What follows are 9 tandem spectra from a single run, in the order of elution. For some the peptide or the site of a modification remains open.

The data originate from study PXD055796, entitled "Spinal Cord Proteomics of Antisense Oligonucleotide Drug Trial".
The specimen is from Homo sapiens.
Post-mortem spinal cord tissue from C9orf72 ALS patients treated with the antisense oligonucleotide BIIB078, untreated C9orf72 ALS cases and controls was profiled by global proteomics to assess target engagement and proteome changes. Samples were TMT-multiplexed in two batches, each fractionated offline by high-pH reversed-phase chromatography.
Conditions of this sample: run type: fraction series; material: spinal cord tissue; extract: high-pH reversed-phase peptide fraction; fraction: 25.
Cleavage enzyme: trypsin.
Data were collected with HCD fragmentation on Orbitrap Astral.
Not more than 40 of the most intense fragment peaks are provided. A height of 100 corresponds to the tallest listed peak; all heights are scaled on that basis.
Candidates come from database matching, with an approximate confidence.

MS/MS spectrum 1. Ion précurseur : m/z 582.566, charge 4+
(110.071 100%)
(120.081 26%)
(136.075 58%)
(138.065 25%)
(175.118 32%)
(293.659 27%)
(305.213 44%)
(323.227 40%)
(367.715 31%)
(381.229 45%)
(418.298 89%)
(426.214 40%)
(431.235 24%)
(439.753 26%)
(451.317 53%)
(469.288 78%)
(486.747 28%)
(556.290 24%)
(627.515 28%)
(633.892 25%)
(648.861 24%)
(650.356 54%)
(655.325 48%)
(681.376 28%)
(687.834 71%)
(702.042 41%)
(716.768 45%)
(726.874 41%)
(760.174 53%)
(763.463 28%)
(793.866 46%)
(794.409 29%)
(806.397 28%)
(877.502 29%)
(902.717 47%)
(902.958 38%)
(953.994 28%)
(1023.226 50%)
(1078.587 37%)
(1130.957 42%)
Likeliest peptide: [+304.2071]-IPYYNIHPM[+15.9949]PVHLQQR with an M+1 precursor (0.45)
Fragment assignments:
immonium H: 110.071
b1: 418.298
immonium Y: 136.075
whole tag: 305.213
y1: 175.118
y7: 877.502
y5: 681.376
y3: 431.235

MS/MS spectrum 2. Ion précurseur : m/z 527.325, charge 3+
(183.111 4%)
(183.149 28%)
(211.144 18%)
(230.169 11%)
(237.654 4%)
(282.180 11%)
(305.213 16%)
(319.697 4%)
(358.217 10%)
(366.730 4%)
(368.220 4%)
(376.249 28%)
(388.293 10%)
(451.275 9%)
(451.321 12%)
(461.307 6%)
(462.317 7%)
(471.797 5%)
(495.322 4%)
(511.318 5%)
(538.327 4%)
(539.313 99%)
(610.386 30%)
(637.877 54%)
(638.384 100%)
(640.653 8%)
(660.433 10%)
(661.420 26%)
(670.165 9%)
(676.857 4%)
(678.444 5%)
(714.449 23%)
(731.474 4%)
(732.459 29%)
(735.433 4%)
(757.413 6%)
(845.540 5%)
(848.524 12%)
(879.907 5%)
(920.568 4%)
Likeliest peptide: not identified

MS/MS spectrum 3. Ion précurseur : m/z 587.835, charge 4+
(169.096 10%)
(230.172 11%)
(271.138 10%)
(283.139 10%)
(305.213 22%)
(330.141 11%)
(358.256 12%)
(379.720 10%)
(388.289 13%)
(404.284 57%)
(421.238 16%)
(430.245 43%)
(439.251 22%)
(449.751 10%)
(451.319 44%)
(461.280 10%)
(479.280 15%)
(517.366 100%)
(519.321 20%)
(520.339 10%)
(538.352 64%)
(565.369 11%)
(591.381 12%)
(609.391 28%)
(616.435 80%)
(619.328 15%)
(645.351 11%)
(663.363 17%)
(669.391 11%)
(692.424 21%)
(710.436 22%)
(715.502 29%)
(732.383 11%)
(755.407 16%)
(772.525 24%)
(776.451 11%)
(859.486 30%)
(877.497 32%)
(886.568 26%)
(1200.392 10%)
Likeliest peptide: [+304.2071]-VIVVGNPANT[-18.0106]NC[+57.0215]LTASK[+304.2071] (0.65); alternatively [+304.2071]-VIVVGNPANTNC[+57.0215]LT[-18.0106]ASK[+304.2071] (0.20)
Same sequence; the site is what is uncertain.
Fragment assignments, assuming the first:
b2: 517.366
b3: 616.435
y2: 538.352
b1: 404.284
y1: 451.319
b4: 715.502
y3: 609.391
b6: 886.568
b5: 772.525
y4: 710.436
whole tag: 305.213
y4-H2O: 692.424
y3-H2O: 591.381
internal NPA: 283.139
internal PA: 169.096
internal VGN: 271.138
y2-H2O: 520.339

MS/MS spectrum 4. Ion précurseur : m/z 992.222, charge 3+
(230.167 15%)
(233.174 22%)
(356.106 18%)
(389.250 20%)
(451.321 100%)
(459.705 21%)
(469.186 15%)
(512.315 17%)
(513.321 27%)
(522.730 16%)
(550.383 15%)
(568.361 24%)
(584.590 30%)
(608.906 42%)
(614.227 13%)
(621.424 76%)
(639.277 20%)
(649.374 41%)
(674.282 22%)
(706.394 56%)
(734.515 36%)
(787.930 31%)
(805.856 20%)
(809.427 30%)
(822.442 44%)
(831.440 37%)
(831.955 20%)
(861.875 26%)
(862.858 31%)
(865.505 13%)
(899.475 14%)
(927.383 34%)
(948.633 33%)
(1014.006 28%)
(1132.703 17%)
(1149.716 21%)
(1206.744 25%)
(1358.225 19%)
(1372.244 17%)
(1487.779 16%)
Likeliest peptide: [+304.2071]-K[+304.2071]GTEIC[+57.0215]NYSYSNTILAVK[+304.2071] with an M+1 precursor (0.99)
Fragment assignments:
y1: 451.321
y3: 621.424
b7^2: 706.394
b9-H2O^2: 822.442
b6^2: 649.374
b9^2: 831.440
y4: 734.515
y6: 948.633
b8^2: 787.930
y8: 1149.716
y8-NH3: 1132.703
y2: 550.383

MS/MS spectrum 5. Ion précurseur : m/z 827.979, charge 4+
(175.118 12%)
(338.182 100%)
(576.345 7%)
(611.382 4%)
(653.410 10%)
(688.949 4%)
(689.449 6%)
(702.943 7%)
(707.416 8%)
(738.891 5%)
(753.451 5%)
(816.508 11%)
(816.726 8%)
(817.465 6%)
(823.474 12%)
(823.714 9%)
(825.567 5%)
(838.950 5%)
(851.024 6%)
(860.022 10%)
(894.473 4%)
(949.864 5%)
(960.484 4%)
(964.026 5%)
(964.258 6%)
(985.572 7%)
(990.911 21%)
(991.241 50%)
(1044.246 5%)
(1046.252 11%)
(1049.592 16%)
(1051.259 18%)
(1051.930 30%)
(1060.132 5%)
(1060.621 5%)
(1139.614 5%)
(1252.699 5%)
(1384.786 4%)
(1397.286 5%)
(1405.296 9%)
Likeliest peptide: [+304.2071]-RDK[+304.2071]PVTVVQSIGTEVIGTLRPDYR with an M+1 precursor (0.90)
Fragment assignments:
y2: 338.182
b22^3 13C: 991.241
b22^3: 990.911
y1: 175.118
precursor-NH3^4: 823.474
b9^2: 816.508
b6^2: 653.410
b10^2: 860.022
b2: 576.345
b7^2: 702.943
b10-H2O^2: 851.024
y23^3: 949.864
y13^2: 738.891
y15^2: 838.950
b14^2: 1060.132
y16-NH3^2: 894.473
y8-NH3: 960.484
b11^3: 611.382

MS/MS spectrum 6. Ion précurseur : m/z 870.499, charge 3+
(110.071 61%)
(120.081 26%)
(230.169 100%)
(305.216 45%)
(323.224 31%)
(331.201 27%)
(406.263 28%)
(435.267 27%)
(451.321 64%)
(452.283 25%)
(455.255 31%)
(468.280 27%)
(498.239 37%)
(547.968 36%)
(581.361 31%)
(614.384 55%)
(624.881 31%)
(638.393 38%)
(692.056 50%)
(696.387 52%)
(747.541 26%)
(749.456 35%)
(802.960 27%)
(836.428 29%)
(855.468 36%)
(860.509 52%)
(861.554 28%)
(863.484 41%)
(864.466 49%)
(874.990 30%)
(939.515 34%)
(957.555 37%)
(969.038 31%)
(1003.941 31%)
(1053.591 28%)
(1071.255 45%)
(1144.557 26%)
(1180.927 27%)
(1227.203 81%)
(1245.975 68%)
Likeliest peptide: [+304.2071]-YLDFK[+304.2071]VTEGSFVYK[+304.2071] with an M+1 precursor (0.99)
Fragment assignments:
y1: 451.321
y2: 614.384
b3: 696.387
y4: 860.509
whole tag: 305.216
b5^2: 638.393
b11-H2O^2: 939.515
b2: 581.361
b10^2: 874.990
b8^2: 802.960
b1: 468.280
immonium F: 120.081

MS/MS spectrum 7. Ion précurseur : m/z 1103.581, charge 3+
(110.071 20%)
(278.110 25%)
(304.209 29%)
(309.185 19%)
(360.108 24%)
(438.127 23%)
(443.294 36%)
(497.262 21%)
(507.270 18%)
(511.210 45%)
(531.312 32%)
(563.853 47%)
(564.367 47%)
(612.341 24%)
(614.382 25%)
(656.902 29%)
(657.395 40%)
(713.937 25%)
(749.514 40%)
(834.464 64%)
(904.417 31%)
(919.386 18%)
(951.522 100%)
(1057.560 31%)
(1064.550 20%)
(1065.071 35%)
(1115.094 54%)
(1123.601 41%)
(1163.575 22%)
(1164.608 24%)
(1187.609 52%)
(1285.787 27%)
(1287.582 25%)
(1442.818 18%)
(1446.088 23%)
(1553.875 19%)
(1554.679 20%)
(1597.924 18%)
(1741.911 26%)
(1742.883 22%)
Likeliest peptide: [+304.2071]-FK[+304.2071]LEWLGNC[+57.0215]SGLNDETYGYK[+304.2071] with an M+2 precursor (0.80)
Fragment assignments:
y4: 834.464
b4^2: 563.853
y13-NH3^2: 904.417
b5^2: 656.902
y2: 614.382
y6: 1064.550

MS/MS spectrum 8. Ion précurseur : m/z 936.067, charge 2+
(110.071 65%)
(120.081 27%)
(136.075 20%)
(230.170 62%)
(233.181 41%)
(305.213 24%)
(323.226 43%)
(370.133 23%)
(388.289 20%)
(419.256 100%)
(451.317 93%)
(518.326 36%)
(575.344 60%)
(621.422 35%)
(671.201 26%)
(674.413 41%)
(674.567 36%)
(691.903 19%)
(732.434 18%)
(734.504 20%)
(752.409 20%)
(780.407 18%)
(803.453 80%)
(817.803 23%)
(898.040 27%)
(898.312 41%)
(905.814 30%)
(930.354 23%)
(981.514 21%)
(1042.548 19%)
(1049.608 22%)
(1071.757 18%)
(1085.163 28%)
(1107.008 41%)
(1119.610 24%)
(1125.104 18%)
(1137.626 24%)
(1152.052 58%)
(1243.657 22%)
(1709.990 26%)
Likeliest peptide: [+304.2071]-NVGVEVFSLGIK[+304.2071] with an M+1 precursor (0.99)
Fragment assignments:
b1: 419.256
y1: 451.317
b5: 803.453
b3: 575.344
b4: 674.413
b2: 518.326
y3: 621.422
immonium F: 120.081
whole tag: 305.213
b8-NH3: 1119.610
y4: 734.504

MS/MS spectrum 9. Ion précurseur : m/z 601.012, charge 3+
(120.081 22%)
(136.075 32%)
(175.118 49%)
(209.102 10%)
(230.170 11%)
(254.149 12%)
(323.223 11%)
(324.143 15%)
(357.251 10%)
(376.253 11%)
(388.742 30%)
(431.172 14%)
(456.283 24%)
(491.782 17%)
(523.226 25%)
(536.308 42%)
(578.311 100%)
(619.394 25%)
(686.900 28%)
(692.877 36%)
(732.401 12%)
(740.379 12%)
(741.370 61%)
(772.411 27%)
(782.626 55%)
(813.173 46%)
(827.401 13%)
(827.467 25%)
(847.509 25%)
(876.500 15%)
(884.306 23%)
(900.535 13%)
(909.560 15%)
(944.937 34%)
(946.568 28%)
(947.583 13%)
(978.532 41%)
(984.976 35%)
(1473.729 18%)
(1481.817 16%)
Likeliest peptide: [+304.2071]-ASDYLVDLIAFLR with an M+1 precursor (0.99)
Fragment assignments:
b3: 578.311
b4: 741.370
y1: 175.118
immonium Y: 136.075
y8: 946.568
y5: 619.394
y7: 847.509
immonium F: 120.081
b1: 376.253